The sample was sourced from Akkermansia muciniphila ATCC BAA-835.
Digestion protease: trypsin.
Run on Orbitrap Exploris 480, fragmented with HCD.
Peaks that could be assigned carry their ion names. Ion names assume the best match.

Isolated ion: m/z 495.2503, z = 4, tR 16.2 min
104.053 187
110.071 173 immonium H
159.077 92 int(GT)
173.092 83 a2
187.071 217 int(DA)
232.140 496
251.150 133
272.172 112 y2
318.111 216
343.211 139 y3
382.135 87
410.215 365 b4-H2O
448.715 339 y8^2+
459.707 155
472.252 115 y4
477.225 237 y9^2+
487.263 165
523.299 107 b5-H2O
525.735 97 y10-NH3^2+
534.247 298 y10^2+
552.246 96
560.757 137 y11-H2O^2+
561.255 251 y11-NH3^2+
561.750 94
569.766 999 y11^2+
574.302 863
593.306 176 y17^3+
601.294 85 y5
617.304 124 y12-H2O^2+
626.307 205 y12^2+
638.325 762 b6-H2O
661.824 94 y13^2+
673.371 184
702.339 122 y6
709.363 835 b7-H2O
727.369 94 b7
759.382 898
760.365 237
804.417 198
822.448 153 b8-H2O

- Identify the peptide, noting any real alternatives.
  EAARLDALANGHGTEEAPR (very strong)